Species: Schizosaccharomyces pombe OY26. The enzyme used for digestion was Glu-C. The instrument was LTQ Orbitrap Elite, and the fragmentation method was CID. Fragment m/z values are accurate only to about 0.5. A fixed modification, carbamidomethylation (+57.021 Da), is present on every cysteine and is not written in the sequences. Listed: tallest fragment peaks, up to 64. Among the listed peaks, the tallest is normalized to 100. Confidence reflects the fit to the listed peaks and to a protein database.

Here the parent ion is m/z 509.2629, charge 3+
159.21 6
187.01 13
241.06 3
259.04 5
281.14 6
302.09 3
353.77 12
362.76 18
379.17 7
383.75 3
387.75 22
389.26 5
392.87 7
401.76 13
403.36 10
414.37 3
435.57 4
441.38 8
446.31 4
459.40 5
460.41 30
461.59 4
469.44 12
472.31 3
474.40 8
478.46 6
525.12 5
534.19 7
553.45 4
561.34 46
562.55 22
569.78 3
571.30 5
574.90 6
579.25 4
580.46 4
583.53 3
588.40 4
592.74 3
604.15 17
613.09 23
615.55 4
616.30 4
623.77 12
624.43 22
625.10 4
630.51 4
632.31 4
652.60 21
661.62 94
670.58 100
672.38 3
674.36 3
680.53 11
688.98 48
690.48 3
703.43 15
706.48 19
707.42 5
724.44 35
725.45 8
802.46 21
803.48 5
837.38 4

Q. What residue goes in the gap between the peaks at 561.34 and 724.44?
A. Gap 163.10: tyrosine (Y), residue mass 163.06.

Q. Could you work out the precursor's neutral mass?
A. Computed: 1524.767 Da. Method: (m/z − 1.00728) × 3.

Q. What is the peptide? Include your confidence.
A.
1. GEDTTKAVYTAKLE: 99%

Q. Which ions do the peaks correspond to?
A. 159.21 [a2], 187.01 [b2], 302.09 [b3], 362.76 [y6^2+], 389.26 [y3], 401.76 [b8^2+], 460.41 [y4], 461.59 [y4 13C], 474.40 [b9-18^2+], 561.34 [y5], 613.09 [y11^2+], 624.43 [b12-18^2+], 632.31 [b6], 661.62 [y12-18^2+], 670.58 [y12^2+], 703.43 [b7], 706.48 [y6-18], 724.44 [y6], 725.45 [y6 13C], 802.46 [b8], 803.48 [b8 13C]

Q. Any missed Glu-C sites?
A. 1, on the C-terminal side of E2.

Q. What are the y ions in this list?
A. y3, y4, y5, y6, y11 and y12.

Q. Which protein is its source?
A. Heat shock protein homolog pss1 (pss1, O59838), residues 625 to 638.